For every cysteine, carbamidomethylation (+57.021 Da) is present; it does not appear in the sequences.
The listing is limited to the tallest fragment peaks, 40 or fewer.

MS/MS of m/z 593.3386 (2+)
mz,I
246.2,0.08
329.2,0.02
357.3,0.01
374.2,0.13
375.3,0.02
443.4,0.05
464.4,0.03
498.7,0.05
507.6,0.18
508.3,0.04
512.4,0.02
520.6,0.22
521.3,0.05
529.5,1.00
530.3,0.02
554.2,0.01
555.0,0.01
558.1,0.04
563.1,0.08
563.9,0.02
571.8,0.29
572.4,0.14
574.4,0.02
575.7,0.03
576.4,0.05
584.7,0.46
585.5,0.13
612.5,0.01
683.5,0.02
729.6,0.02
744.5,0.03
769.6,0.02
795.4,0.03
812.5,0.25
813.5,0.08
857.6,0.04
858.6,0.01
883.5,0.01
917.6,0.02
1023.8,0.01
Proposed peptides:
* [+43.0058]-ERIAVAEARK (confidence 65%)
Interpreted peaks: 374.2 is y3, 375.3 is y3+i, 507.6 is y9(2+), 520.6 is b9(2+), 584.7 is prec-H2O(2+), 744.5 is y7, 795.4 is b7-NH3, 812.5 is b7, 813.5 is b7+i, 857.6 is y8, 858.6 is y8+i, 883.5 is b8

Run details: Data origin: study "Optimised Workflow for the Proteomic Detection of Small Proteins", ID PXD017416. Sampled organism(s): Bacillus subtilis subsp. subtilis str. 168. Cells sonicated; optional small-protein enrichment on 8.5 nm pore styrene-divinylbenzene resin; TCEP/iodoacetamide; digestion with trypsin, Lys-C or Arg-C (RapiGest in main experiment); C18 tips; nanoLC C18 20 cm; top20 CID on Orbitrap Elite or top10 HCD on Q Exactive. Sample details: strain: 168 trp+; material: cells; extract: Lys-C digest; method: LTQ Orbitrap Elite, CID. The digestion used trypsin. Dissociation method: CID. Fragment masses are of low resolution, good to about 0.5 m/z.